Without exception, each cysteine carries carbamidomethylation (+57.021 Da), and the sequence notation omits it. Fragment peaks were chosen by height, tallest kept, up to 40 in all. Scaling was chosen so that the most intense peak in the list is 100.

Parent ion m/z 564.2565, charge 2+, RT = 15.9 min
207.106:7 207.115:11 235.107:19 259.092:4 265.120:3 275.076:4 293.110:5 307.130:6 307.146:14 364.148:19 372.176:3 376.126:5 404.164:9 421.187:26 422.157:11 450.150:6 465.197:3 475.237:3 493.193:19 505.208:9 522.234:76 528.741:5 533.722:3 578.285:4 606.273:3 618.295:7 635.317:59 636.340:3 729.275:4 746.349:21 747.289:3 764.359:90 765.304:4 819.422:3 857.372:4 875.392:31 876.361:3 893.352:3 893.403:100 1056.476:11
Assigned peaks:
* 307.146 = y2
* 421.187 = y3
* 522.234 = y4
* 635.317 = y5
* 764.359 = y6
* 893.403 = y7
* 1056.476 = y8
* 528.741 = y8++
* 235.107 = b2
* 364.148 = b3
* 493.193 = b4
* 606.273 = b5
* 404.164 = y3-NH3
* 505.208 = y4-NH3
* 618.295 = y5-NH3
* 746.349 = y6-H2O
* 875.392 = y7-H2O
* 876.361 = y7-NH3
* 207.115 = a2
* 465.197 = a4
* 578.285 = a5
* 259.092 = EE internal
* 372.176 = EEI internal
* 376.126 = TNC internal
* 422.157 = YEE internal
Leading candidate: AYEEITNCK - high
Mods: only the fixed ones
Chemical formula: C47H74N12O18S
Theoretical neutral mass: 1126.4965 Da
Backbone bonds with an ion: 7 of 8
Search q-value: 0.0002
From protein: TonB-dependent outer membrane receptor ChvT (chvT, A0A0H3CCA6)
Measured neutral mass: 1126.498 Da
Residues whose order the peaks leave open: C8-K9

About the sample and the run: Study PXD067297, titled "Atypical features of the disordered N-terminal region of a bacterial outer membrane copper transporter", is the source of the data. Taxonomy: Caulobacter vibrioides NA1000. Sample details: strain: NA1000; medium: PYE. Protease for the digest: trypsin. Instrument of acquisition: timsTOF Pro.